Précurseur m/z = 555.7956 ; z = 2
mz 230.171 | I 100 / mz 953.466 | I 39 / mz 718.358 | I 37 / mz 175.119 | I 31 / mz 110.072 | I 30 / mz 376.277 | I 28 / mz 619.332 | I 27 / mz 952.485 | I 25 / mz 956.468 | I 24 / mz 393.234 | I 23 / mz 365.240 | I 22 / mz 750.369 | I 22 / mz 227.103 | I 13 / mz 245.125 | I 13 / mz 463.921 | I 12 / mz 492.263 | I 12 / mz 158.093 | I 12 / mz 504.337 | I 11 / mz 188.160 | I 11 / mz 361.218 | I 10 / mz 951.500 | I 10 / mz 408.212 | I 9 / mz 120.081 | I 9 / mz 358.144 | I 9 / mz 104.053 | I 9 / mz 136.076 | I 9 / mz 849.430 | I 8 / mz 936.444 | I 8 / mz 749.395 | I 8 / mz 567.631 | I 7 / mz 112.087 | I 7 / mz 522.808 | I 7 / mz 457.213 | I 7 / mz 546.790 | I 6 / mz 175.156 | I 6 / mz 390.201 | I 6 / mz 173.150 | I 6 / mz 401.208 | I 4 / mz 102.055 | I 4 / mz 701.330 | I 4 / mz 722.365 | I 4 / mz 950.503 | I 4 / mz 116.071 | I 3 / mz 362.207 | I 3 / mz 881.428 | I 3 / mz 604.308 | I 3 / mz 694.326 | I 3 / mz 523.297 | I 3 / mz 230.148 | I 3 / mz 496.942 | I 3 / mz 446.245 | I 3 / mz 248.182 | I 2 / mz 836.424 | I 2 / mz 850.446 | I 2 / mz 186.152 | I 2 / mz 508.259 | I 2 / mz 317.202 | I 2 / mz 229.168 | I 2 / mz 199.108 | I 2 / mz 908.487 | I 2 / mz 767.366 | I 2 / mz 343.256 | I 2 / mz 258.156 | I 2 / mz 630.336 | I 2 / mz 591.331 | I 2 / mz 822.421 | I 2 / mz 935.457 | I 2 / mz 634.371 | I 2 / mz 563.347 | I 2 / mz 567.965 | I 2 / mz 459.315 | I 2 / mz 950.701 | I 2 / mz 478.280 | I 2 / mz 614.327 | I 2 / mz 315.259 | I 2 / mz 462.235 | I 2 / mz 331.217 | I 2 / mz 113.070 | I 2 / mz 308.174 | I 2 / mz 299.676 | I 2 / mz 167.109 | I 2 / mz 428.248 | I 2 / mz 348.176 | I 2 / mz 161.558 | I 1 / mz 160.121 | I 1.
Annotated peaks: 175.119 is y1, 361.218 is y3, 492.263 is y4, 718.358 is y6, 393.234 is b1, 619.332 is b3, 750.369 is b4, 849.430 is b5, 158.093 is y1-NH3, 245.125 is y2-NH3, 701.330 is y6-NH3, 365.240 is a1, 591.331 is a3, 546.790 is prec-H2O++, 358.144 is int. PEM, 457.213 is int. PEMV, 102.055 is imm E, 104.053 is imm M, 112.087 is imm R-NH3, 136.076 is imm Y, 230.171 is tag ion
Rank 1: [TMT6plex]-YPEMVSR (confidence 0.90)
Elemental formula: C46[13C]4H80N11[15N]O14S | Precursor mass error: +2.2 ppm | Intensity explained: 50% | Bonds covered: 5 of 6 | Taxon: Homo sapiens

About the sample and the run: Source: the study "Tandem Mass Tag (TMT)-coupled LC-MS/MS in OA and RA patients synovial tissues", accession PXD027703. Sample: Homo sapiens. The sample: run type: fraction series; material: synovial tissue; mixed groups: rheumatoid arthritis pools and osteoarthritis pools; extract: high pH reversed-phase peptide fraction. The enzyme used for digestion was trypsin. Recorded with HCD fragmentation (instrument: Q Exactive).